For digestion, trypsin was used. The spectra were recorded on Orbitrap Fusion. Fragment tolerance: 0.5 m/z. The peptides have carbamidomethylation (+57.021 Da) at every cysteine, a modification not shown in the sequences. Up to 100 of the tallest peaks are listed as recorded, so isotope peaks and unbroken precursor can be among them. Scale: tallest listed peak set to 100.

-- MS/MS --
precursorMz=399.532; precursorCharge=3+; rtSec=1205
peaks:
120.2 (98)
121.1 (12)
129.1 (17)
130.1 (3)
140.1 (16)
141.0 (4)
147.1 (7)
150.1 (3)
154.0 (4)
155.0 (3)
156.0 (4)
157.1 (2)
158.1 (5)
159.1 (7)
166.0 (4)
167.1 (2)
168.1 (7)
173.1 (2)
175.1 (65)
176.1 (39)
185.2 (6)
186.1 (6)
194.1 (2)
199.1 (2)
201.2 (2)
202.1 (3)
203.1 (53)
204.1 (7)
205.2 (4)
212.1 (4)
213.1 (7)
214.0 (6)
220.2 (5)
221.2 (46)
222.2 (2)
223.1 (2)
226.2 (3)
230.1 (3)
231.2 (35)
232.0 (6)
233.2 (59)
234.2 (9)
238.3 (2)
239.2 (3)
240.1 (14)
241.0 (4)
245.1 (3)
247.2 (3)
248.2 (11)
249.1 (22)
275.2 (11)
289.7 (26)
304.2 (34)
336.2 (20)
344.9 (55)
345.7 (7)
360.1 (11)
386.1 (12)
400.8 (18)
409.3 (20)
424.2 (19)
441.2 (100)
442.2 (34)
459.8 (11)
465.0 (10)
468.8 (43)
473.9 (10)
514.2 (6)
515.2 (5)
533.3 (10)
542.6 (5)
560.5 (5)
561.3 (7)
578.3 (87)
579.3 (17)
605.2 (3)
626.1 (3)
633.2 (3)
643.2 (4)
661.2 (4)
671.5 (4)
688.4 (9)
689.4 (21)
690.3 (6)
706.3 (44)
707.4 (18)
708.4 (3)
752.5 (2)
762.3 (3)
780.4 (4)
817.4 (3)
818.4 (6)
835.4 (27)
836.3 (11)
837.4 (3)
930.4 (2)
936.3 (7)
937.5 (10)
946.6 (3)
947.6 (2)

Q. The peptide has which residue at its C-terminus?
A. Arginine (R).

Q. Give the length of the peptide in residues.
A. Peptide length = 9 residues.

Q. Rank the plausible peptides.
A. LFTEQHHER (prob. 99%)

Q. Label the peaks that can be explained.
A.
y1: 175.1
y2: 304.2
y3: 441.2
y3^2: 221.2
y4: 578.3
y4^2: 289.7
y5: 706.3
y6: 835.4
y7: 936.3
y7^2: 468.8
y1-NH3: 158.1
y3-NH3: 424.2
y5-H2O: 688.4
y6-H2O^2: 409.3
y7-H2O^2: 459.8
y8-H2O^2: 533.3
a2: 233.2
F immonium: 120.2
y3 M+1: 442.2
y4 M+1: 579.3
y5 M+1: 707.4
y6 M+1: 836.3

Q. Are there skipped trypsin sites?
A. None present.